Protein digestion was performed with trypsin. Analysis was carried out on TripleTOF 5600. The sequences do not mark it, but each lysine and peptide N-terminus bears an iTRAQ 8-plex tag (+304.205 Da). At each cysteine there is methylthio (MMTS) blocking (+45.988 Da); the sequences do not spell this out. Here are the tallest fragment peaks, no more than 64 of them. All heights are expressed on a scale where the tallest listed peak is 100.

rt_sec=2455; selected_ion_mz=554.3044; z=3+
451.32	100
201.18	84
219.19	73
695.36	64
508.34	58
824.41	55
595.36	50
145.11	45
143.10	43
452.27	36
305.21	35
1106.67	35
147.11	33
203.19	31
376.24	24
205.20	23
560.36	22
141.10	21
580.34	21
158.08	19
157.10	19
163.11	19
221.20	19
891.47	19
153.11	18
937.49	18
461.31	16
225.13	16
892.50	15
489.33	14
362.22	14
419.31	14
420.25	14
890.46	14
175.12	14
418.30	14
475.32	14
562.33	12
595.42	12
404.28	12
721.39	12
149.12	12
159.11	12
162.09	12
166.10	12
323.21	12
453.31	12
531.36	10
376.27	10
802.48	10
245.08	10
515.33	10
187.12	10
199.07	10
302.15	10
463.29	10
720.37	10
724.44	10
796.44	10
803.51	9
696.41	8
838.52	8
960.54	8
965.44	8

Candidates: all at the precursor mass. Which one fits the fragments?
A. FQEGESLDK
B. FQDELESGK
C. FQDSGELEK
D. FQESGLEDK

B, peptide FQDELESGK.

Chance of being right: 99%
What each peak is: 305.21 [tag ion] | 451.32 [y1] | 452.27 [b1] | 508.34 [y2] | 562.33 [b2-H2O] | 580.34 [b2] | 595.36 [y3] | 695.36 [b3] | 824.41 [b4] | 937.49 [b5]